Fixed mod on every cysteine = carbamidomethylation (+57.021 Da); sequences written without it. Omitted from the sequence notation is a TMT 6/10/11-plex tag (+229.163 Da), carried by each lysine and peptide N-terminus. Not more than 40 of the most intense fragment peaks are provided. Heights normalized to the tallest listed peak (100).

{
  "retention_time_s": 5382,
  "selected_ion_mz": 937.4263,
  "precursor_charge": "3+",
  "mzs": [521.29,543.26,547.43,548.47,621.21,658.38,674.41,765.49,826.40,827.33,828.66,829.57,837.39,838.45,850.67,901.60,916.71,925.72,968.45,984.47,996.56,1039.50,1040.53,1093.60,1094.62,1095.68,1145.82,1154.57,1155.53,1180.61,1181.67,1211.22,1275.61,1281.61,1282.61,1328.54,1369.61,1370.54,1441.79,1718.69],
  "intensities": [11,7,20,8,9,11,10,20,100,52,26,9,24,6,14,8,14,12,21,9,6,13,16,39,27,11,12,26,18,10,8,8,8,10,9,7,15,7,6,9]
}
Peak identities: 521.29: y4, 658.38: y5, 826.40: y7, 996.56: y9, 1093.60: y10, 547.43: y10^2, 1180.61: y11, 1281.61: y12, 1441.79: y13, 543.26: b3, 674.41: b4, 837.39: b5, 968.45: b6, 1039.50: b7, 1154.57: b8, 1369.61: b10, 765.49: b11^2, 1145.82: b19^2, 1211.22: b20^2, 827.33: y7 M+1, 838.45: b5 M+1, 1094.62: y10 M+1, 1155.53: b8 M+1, 1181.67: y11 M+1, 1282.61: y12 M+1, 1370.54: b10 M+1
Putative peptide: QGQMYMADSQCTSPGIPAHMQSR, probability 99%
Molecular formula: C112[13C]4H185N34[15N]O38S4
Intensity explained: 76%
Bonds covered: 15 of 22
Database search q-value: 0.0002
Source protein: Uveal autoantigen with coiled-coil domains and ankyrin repeats (UACA, Q9BZF9)
Position in protein: 398-420
Residues whose order the peaks leave open: Q1-Q3, S9-Q10, G15-I16, P17-A18, Q21-R23

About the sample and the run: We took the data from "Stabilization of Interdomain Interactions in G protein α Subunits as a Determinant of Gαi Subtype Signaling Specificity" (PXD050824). The sample was prepared from Homo sapiens. The digesting enzyme was trypsin. MS2 spectra: CID, acquired on Orbitrap Fusion. Fragment m/z values are accurate only to about 0.5.